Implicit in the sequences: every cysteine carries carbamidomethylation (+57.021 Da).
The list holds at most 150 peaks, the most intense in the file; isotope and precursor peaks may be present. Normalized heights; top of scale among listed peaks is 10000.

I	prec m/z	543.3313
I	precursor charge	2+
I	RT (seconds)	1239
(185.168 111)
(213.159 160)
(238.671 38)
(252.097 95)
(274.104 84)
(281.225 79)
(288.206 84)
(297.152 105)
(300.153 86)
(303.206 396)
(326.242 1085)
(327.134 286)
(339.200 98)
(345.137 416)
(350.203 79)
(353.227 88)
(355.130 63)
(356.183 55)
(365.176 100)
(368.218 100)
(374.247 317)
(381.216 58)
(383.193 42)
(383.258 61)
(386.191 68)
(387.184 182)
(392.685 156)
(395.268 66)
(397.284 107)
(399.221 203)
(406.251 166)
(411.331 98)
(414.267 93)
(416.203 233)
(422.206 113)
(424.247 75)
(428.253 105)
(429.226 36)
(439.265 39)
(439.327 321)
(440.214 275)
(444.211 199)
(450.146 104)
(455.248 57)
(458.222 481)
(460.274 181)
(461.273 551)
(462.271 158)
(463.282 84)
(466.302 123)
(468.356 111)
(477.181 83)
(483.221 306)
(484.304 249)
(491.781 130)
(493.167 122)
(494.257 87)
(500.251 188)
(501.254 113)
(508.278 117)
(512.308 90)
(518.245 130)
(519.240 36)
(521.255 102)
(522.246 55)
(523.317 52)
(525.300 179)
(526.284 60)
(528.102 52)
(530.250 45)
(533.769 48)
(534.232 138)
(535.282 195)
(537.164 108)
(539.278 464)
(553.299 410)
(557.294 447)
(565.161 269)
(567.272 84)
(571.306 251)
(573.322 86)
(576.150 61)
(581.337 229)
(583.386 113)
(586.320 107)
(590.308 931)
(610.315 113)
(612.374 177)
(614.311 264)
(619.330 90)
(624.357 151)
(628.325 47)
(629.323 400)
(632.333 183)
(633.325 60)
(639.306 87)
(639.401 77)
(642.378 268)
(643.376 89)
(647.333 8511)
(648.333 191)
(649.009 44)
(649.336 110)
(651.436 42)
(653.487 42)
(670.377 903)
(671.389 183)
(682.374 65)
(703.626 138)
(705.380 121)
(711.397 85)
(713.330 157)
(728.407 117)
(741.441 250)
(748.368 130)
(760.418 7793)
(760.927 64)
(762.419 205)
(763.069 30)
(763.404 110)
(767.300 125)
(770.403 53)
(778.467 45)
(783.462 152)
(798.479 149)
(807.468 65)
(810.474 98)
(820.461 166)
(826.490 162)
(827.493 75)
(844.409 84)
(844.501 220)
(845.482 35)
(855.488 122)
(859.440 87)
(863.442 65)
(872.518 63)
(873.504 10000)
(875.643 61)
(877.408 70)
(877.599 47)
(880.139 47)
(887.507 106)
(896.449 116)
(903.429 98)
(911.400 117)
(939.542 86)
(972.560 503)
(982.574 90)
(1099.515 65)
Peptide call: LVLLGESAVGK
P(correct): 0.99
Elemental formula: C49H88N12O15
Calculated monoisotopic mass: 1084.6492 Da
Bond coverage: 9 of 10
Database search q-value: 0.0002
Peak labels: 185.168 a2 | 213.159 b2 | 274.104 int. GES | 300.153 int. LGE | 303.206 y3 | 326.242 b3 | 345.137 int. GESA | 374.247 y4 | 387.184 int. LGES | 411.331 a4 | 428.253 y9-H2O++ | 439.327 b4 | 461.273 y5 | 590.308 y6 | 629.323 y7-H2O | 647.333 y7 | 648.333 y7 13C | 649.336 y7 13C2 | 760.418 y8 | 783.462 b8 | 855.488 y9-H2O | 873.504 y9 | 939.542 b10 | 972.560 y10

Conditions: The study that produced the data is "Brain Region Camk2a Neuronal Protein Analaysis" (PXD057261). The material is from Mus musculus. Brain tissue sonicated in urea/SDS lysis buffer, lipid and nucleic acid removal, pre-clearing, enrichment of azide-labelled proteins on DBCO agarose beads, digestion, desalting; nanoElute C18 25 cm, 32 min gradient, timsTOF Pro DDA-PASEF. Recorded for this sample: extract: BONCAT-labelled protein enrichment (DBCO beads). The peptides result from digestion with trypsin. Spectra were acquired on timsTOF Pro.